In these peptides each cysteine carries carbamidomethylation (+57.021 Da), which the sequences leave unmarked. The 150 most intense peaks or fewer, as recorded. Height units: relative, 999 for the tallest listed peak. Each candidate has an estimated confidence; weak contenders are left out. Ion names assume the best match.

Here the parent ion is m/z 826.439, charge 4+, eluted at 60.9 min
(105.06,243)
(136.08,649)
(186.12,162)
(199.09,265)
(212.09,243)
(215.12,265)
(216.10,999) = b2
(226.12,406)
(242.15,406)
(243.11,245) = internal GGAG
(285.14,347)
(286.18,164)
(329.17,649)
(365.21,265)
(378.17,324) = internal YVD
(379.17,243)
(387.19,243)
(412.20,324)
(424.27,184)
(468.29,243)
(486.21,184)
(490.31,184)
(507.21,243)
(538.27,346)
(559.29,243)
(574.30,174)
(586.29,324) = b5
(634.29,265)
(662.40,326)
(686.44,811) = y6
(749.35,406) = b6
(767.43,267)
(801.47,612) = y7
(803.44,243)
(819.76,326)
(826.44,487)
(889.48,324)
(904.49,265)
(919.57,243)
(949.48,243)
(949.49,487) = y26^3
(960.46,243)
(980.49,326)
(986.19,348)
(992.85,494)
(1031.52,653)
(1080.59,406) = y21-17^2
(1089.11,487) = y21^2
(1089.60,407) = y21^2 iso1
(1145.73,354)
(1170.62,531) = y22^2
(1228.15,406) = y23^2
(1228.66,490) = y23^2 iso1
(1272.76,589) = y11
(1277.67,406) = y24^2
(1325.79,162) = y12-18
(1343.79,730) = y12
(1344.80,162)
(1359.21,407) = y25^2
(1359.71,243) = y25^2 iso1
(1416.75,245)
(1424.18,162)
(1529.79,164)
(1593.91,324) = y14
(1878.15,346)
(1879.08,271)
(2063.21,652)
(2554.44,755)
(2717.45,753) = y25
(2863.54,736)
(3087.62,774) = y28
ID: SQIQEYVDYNGGAGVQHIALKTEDIITAIR
How sure: 90%
Formula: C145H232N40O48
Share of listed intensity explained: 42%
Source protein: 4-hydroxyphenylpyruvate dioxygenase (Hpd, P49429)
Residues: 250-279

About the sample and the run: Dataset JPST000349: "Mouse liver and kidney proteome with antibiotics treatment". Species: Mus musculus. Experimental condition: material: liver. Peptides were generated by digestion with trypsin. Acquired on TripleTOF 5600.